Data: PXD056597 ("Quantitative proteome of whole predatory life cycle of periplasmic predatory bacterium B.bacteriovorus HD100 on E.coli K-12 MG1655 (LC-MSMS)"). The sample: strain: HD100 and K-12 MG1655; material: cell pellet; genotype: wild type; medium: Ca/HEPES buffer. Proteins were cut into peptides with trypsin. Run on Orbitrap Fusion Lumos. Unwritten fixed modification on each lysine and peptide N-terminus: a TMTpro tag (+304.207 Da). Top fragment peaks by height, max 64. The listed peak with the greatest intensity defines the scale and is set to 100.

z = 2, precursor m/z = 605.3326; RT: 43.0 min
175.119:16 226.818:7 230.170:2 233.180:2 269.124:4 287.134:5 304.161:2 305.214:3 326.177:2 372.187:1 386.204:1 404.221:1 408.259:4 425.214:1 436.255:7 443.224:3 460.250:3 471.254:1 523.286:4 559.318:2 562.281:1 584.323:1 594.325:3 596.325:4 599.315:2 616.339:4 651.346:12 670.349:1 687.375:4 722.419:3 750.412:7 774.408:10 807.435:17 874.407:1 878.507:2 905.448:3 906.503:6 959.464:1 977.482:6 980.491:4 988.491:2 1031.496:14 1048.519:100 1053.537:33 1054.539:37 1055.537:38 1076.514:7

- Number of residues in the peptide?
  The peptide is 9 residues long.

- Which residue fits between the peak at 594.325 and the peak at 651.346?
  For a gap of 57.021, the match is glycine (G), with residue mass 57.021.

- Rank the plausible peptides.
  MSAGVGVER 0.99

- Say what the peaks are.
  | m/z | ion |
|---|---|
| 175.12 | y1 +R |
| 304.16 | y2 +E |
| 460.25 | y4 +GV |
| 559.32 | y5 +V |
| 616.34 | y6 +G |
| 687.38 | y7 +A |
| 774.41 | y8 +S |
| 436.26 | b1 +M |
| 523.29 | b2 +S |
| 594.33 | b3 +A |
| 651.35 | b4 +G |
| 750.41 | b5 +V |
| 807.44 | b6 +G |
| 906.50 | b7 +V |
| 287.13 | y2-NH3 |
| 386.20 | y3-NH3 |
| 443.22 | y4-NH3 |
| 599.32 | y6-NH3 |
| 670.35 | y7-NH3 |
| 408.26 | a1 |
| 722.42 | a5 |
| 878.51 | a7 |
| 596.33 | precursor-H2O^2 |
| 305.21 | cleaved tag |

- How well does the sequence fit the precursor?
  Referenced to the computed m/z of 605.3327, the error is -0.1 ppm.